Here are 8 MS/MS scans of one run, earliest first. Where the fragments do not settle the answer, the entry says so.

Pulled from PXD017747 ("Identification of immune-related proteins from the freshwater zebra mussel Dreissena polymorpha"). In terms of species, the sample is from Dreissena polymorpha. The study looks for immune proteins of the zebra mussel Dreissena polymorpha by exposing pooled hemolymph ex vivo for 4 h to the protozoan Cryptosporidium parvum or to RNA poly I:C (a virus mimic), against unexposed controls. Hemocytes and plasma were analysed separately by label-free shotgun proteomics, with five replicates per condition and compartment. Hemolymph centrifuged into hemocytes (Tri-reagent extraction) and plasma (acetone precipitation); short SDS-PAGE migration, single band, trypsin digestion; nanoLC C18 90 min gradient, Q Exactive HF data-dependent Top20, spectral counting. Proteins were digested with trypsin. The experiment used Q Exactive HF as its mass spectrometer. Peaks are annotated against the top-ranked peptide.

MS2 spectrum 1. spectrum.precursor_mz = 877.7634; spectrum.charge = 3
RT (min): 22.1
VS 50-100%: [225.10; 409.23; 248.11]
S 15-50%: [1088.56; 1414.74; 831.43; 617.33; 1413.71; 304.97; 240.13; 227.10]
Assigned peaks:
  225.10 b2
  409.23 y3
  1088.56 y9
  831.43 y7
  617.33 y5
  1413.71 y12
  227.10 internal PE
Candidate sequences:
1. HSAPAPQEASNGAPEVKEVN[Deamidated]AHPHR: very likely
Bond coverage: 6 of 24; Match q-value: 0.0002; Protein: Coronin (DPMN_178952, A0A9D4EDQ1); Stretches of unproven order: H1-S2, A3-A13, P14-V16, K17-E18, V19-N20, A21-H22, P23-R25

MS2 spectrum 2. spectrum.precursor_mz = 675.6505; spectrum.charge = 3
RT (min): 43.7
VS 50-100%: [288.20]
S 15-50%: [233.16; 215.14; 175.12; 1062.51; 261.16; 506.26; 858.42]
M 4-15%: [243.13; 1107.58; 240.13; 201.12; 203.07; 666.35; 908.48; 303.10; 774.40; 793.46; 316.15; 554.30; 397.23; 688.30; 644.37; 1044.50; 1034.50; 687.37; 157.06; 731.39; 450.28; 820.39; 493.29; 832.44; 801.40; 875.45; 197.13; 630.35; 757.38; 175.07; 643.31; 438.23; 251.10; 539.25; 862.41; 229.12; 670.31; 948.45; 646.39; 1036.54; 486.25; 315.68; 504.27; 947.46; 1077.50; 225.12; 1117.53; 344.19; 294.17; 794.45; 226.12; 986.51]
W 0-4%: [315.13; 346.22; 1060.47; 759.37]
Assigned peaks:
  175.12 y1
  858.42 y7-NH3
  203.07 b2
  774.40 y6
  316.15 b3
  687.37 y5
  493.29 y3
  801.40 b7
  875.45 y7
  630.35 y4
  757.38 y6-NH3
  175.07 a2
  438.23 y7++
  539.25 y9++
  315.68 y4++
  1077.50 y9
  344.19 y5++
  346.22 y2
  1060.47 y9-NH3
Candidate sequences:
1. SDIEKDIM[Oxidation]SDTSGHFK[Carbamyl]R: very likely
Bond coverage: 11 of 16; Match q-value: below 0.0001; Protein: Annexin (DPMN_055249, A0A9D4HQH4); Stretches of unproven order: S1-D2, E4-I7, S9-D10

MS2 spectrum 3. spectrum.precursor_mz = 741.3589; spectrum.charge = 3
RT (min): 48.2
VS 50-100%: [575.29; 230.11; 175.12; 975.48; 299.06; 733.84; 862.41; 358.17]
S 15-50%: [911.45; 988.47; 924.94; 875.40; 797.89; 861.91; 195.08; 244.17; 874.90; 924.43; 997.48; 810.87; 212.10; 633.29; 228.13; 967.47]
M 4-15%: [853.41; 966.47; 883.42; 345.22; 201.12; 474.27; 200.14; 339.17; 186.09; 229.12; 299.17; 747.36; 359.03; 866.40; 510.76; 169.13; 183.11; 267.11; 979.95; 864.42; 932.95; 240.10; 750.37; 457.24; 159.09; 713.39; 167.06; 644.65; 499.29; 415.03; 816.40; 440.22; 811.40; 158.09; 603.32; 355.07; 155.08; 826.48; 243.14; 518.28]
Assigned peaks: nothing assigned
Candidate sequences: unidentified

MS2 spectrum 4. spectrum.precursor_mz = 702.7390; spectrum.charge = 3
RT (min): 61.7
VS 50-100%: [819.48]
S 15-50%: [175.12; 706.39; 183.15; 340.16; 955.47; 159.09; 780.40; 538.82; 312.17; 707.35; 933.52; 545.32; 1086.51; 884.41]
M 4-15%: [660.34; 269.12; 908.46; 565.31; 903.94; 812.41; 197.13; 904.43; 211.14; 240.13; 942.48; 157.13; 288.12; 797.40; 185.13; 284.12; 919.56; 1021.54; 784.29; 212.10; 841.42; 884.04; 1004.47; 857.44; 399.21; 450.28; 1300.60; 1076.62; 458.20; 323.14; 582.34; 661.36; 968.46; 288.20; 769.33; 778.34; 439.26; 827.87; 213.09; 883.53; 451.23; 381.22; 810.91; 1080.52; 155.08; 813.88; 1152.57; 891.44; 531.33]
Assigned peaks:
  819.48 y16++
  175.12 y1
  340.16 b4
  538.82 y11-H2O++
  312.17 a4
  269.12 b3
  565.31 b6
  884.04 y17++ iso1
  323.14 b4-NH3
  582.34 y5
  883.53 y17++
  451.23 b5-NH3
  155.08 b2
Candidate sequences:
1. GPNAKPVISFIAGVTAPPGRR isolated at M+1: very likely
Bond coverage: 7 of 20; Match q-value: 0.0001; Protein: Succinate--CoA ligase [ADP/GDP-forming] subunit alpha, mitochondrial (DPMN_165369, A0A9D4IWB7); Stretches of unproven order: G1-P2, V7-A16, P17-R20

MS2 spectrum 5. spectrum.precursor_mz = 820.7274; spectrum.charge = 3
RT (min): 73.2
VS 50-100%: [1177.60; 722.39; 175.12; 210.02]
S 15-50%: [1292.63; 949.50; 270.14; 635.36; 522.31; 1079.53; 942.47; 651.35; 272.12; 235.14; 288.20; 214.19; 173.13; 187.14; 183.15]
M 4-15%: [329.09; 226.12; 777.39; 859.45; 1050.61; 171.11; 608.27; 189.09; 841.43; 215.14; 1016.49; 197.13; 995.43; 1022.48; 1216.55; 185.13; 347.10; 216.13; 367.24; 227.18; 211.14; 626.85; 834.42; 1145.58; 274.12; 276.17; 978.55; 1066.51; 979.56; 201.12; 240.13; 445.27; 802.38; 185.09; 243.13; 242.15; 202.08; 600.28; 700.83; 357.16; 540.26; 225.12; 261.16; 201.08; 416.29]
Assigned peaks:
  1177.60 y10
  722.39 y6
  175.12 y1
  1292.63 y11
  949.50 y8
  270.14 b3-H2O
  522.31 y4
  651.35 y5
  189.09 b2
  276.17 y2
  357.16 internal PMQ
Candidate sequences:
1. STVSNWYNSKDPMQVAEFVTR isolated at M+1: very likely
Bond coverage: 9 of 20; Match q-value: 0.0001; Stretches of unproven order: S1-T2, V3-K10, P12-M13, Q14-V15, F18-V19

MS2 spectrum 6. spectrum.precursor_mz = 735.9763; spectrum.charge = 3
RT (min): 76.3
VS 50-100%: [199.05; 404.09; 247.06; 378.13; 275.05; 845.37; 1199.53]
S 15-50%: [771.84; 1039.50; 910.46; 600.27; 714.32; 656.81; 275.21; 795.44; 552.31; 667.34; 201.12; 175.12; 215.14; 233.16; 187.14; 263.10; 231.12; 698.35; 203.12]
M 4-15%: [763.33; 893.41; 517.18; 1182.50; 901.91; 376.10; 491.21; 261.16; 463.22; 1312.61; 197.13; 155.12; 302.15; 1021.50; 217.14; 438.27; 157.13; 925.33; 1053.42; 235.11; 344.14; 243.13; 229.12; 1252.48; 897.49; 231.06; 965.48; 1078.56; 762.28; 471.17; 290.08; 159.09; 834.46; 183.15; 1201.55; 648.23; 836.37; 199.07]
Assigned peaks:
  404.09 b3
  247.06 a2
  378.13 internal FDD
  275.05 b2
  845.37 y13++
  1199.53 y9
  771.84 y12++
  1039.50 y8
  910.46 y7
  600.27 y9++
  714.32 y11++
  656.81 y10++
  275.21 y2
  795.44 y6
  552.31 y4
  667.34 y5
  201.12 internal DI-CO
  215.14 internal EL-CO
  233.16 internal LF-CO
  263.10 internal FD
  763.33 y12-NH3++
  517.18 b4
  1182.50 y9-NH3
  901.91 y14++
  376.10 a3
  491.21 internal LFDD
  261.16 internal LF
  1312.61 y10
  1021.50 y8-H2O
  438.27 y3
  235.11 internal FD-CO
  344.14 internal DDI
  243.13 internal EL
  229.12 internal DI
  231.06 internal DD
  290.08 internal C[Carbamidomethyl]E
  836.37 y13-H2O++
Candidate sequences:
1. C[Pyro-carbamidomethyl]MELFDDIC[Carbamidomethyl]EDKDNYKK: likely

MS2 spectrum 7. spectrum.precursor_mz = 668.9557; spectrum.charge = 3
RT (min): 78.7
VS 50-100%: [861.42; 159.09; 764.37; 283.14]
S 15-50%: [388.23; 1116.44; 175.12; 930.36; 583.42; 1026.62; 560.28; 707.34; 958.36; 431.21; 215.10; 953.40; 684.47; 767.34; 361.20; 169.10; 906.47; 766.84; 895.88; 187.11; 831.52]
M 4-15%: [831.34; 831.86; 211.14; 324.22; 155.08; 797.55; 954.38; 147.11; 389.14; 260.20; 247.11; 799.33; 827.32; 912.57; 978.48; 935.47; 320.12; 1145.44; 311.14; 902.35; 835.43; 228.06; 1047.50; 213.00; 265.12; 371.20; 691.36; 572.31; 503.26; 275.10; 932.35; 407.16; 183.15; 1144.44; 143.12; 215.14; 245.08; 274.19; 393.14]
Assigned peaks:
  861.42 y8
  159.09 immonium W
  764.37 y7
  388.23 y3
  1116.44 a9
  175.12 y1
  930.36 a8
  560.28 y5
  707.34 y6
  958.36 b8
  431.21 y8++
  215.10 b2
  953.40 y16++
  895.88 y15++
  187.11 a2
  155.08 internal PG
  827.32 b7
  320.12 internal FGD
  1145.44 b9 iso1
  1047.50 y9
  371.20 y3-NH3
  503.26 y4
  1144.44 b9
  274.19 y2
Candidate sequences:
1. VDEEGQFMWPGFGDNVR + a sodium ion in place of a proton (+21.982 Da) (site open): very likely
Protein: phosphoenolpyruvate carboxykinase (GTP) (DPMN_174514, A0A9D4E6I1)

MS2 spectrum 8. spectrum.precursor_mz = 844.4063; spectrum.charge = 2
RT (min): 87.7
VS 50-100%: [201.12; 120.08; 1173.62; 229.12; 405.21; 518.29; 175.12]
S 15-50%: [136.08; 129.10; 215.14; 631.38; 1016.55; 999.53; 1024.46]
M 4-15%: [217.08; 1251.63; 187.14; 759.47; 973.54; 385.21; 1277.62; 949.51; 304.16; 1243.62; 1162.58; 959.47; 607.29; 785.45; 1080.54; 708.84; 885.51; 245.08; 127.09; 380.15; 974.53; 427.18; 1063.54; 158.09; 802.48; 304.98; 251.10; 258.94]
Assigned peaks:
  201.12 a2
  229.12 b2
  405.21 y3
  518.29 y4
  175.12 y1
  136.08 immonium Y
  215.14 internal LT
  631.38 y5
  217.08 internal TD
  187.14 internal LT-CO
  949.51 y7
  304.16 y2
  1243.62 y9
  785.45 y6-NH3
  1080.54 y8
  885.51 y7-CH4SO
  380.15 internal TDY
  427.18 b4-H2O
  1063.54 y8-NH3
  158.09 y1-NH3
  802.48 y6
Candidate sequences:
1. DLTDYMM[Oxidation]K[Carbamyl]ILTER: likely
2. DLTDYM[Oxidation]MK[Carbamyl]ILTER: long shot
The site of the modification is ambiguous.